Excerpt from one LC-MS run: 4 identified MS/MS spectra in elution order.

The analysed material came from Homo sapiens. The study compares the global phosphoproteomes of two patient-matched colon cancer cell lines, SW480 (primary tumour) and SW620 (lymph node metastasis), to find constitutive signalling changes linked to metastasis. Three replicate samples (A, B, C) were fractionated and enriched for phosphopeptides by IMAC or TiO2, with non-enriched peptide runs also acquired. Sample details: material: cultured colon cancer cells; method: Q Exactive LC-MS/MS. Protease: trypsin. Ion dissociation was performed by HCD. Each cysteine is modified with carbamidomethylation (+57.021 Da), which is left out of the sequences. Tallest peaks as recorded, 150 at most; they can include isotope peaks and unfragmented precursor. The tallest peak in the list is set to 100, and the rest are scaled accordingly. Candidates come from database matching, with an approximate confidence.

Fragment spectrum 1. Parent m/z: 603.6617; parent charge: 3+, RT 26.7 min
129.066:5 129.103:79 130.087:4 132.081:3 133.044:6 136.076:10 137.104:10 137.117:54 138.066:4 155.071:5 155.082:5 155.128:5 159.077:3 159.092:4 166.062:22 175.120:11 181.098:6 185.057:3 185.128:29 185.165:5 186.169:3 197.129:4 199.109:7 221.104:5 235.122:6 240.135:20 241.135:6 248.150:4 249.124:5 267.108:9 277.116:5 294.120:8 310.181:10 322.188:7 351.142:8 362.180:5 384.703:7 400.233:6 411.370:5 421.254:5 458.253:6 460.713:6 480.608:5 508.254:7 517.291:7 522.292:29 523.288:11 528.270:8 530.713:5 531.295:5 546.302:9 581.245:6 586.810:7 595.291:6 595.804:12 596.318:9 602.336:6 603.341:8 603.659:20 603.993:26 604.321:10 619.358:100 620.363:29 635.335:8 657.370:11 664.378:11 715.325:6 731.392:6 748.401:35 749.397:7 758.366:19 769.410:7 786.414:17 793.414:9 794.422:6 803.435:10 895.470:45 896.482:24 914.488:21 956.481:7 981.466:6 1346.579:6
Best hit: KRDEKEKFEPTVFR, very strong
Mods: none
Precursor mass error: +2.9 ppm
Bonds covered: 9 of 13
Order not shown by the fragments: K1-D3, E4-K5, P10-T11
Marked peaks:
y1	175.120
y2	322.188
y3	421.254
y5	619.358
y5^2	310.181
y6	748.401
y7	895.470
b3	400.233
b5	657.370
b6	786.414
b8^2	531.295
b6-18^2	384.703
b8-18^2	522.292
b9-18^2	586.810
b10-18^2	635.335
p^3	603.659
p^3 iso1	603.993
y5 iso1	620.363

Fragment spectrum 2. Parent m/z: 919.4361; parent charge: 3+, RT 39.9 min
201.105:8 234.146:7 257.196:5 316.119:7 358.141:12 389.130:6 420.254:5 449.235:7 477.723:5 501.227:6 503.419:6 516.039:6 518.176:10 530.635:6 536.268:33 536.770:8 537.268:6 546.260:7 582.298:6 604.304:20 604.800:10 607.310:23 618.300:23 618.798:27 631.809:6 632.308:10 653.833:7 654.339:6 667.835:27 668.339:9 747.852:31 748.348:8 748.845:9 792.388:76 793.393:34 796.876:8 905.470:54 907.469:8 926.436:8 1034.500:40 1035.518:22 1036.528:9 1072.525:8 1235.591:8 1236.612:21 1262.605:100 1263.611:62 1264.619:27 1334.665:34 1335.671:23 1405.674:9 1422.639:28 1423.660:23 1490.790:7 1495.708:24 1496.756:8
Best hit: KKKQEDGEEYVCPMELGQASGSASK, very strong
Mods: only the fixed ones
Precursor mass error: +2.6 ppm
Bonds covered: 12 of 24
Order not shown by the fragments: K3-E9, P13-M14, G17-Q18, G21-A23, S24-K25
Marked peaks:
y2	234.146
y5	449.235
y6	536.268
y7	607.310
y9	792.388
y10	905.470
y11	1034.500
y13	1262.605
y13^2	631.809
y14	1422.639
b2	257.196
b9	1072.525
b10	1235.591
b10^2	618.300
b11	1334.665
b11^2	667.835
b12^2	747.852
int(PME)	358.141
int(CPM)	389.130
int(CPME)	518.176
y6 iso1	537.268
b10^2 iso1	618.798
y13^2 iso1	632.308
b11^2 iso1	668.339
b12^2 iso1	748.348
b12^2 iso2	748.845
y9 iso1	793.393
y13 iso1	1263.611
y13 iso2	1264.619
b11 iso1	1335.671

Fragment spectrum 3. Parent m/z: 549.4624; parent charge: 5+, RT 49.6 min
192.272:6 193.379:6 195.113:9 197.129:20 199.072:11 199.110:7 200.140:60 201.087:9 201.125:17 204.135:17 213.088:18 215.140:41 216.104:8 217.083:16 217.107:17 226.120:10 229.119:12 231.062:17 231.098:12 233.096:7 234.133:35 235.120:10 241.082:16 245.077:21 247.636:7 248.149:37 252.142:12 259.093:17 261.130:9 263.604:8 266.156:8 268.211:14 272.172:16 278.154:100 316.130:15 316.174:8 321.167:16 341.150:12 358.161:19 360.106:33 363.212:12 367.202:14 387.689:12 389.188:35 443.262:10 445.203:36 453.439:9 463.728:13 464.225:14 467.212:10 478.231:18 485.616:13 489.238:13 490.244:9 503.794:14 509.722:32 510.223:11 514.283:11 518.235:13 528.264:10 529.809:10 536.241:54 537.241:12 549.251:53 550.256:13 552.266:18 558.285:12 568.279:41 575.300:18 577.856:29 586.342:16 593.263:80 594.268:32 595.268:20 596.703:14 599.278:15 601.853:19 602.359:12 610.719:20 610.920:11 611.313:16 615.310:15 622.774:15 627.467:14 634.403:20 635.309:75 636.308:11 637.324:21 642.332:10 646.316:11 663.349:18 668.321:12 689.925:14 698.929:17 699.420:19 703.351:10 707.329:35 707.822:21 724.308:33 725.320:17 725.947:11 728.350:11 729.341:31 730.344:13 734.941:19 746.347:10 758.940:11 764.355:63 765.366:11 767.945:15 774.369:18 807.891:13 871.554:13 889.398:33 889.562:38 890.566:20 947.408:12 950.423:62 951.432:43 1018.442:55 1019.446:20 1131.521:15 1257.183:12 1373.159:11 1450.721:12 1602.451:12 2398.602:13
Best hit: AKKDDTDDEIAKYDGKWEVEEMK, very strong
Mods: none
Precursor mass error: +2.2 ppm
Bonds covered: 14 of 22
Order not shown by the fragments: A1-K2, K3-D4, T6-D7, A11-K12, Y13-D14, G15-K16, M22-K23
Marked peaks:
y2	278.154
y4	536.241
y5	635.309
y6	764.355
y7	950.423
y9^2	568.279
y11^2	707.329
y18^3	729.341
b2	200.140
b4	443.262
b5	558.285
b7	774.369
b7^2	387.689
b8	889.398
b8^2	445.203
b9	1018.442
b9^2	509.722
b10	1131.521
y2-17	261.130
y3-18	389.188
y4-18	518.235
y6-18	746.347
y7-17^2	467.212
b6-18^2	321.167
b11-17^2	593.263
int(DT-18)	199.072
int(EV-28)	201.125
int(DT)	217.083
int(EV)	229.119
int(DD)	231.062
int(EE-28)	231.098
int(EE-18)	241.082
int(DE)	245.077
int(EE)	259.093
int(WE)	316.130
int(DEI)	358.161
int(DDE)	360.106
int(AKYD)	478.231
b9^2 iso1	510.223
y4 iso1	537.241
y5 iso1	636.308
y7 iso1	951.432
b9 iso1	1019.446

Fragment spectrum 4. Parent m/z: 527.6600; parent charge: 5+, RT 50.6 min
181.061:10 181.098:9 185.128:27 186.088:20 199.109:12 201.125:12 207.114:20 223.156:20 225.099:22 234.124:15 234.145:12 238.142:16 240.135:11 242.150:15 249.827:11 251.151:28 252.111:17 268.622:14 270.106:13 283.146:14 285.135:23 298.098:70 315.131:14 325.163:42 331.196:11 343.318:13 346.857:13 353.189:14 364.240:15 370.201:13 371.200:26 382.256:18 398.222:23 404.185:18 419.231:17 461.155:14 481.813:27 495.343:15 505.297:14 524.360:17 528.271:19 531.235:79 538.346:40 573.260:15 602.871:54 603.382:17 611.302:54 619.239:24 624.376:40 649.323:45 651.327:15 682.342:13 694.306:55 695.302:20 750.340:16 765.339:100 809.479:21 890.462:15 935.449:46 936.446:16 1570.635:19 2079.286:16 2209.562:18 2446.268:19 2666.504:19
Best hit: IHFHNLQGEKFYNAGLAYCHSK, strong
Mods: only the fixed ones
Precursor mass error: +1.5 ppm
Bonds covered: 10 of 21
Order not shown by the fragments: I1-H2, H4-N5, L6-Q7, G8-A14, G15-L16, S21-K22
Marked peaks:
y2	234.145
y3	371.200
y4	531.235
y5	694.306
y6	765.339
y8	935.449
b2	251.151
b3	398.222
b5	649.323
b5^2	325.163
b7	890.462
y3-18	353.189
a2	223.156
int(AGL)	242.150
int(QGE)	315.131
y8 iso1	936.446